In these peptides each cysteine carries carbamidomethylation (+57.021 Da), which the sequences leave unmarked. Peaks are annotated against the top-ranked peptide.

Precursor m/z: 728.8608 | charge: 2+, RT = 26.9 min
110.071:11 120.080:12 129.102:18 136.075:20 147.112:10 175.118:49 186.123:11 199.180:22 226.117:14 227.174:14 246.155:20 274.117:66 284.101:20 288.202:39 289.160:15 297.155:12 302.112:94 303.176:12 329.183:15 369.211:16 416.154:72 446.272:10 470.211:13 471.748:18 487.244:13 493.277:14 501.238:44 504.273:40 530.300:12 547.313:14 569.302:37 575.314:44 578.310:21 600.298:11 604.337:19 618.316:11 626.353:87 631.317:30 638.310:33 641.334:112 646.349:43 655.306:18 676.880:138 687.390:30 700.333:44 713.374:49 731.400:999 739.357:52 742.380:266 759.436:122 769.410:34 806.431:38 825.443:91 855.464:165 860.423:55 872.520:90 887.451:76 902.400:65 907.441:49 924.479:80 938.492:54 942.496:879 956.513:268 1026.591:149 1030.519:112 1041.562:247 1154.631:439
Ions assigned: 175.12 y_1 +R, 288.20 y_2 +L, 504.27 y_4 +SE, 641.33 y_5 +H, 742.38 y_6 +T, 855.46 y_7 +L, 942.50 y_8 +S, 471.75 y_8^2, 1041.56 y_9 +V, 578.31 y_10^2 +N, 302.11 b_2 +DW, 416.15 b_3 +N, 487.24 y_4-NH3, 924.48 y_8-H2O, 569.30 y_10-H2O^2, 284.10 b_2-H2O, 274.12 a_2, 110.07 Imm-H
Hits:
- DWNVSLTHSELR: 0.99
Modified residues: none | Elemental formula: C63H97N19O21 | Calculated monoisotopic mass: 1455.7106 Da | Matched intensity: 38% | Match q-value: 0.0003 | Protein match: Uncharacterized protein (PPAR00522_LOCUS16420, A0A7S0YQU5) | Observed mass: 1455.707 Da

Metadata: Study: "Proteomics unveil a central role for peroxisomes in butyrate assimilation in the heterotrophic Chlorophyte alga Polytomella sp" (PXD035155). The analysed material came from Polytomella sp. SAG 198.80. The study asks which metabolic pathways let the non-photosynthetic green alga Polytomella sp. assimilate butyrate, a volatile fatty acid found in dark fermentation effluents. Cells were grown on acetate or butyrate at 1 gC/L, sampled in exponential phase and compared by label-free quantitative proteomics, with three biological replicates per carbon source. Sample conditions: strain: SAG 198.80; material: cells; medium: HBP medium with butyrate (1 gC/L); time: exponential growth phase. Proteolytic enzyme: trypsin. Which instrument? Q Exactive HF.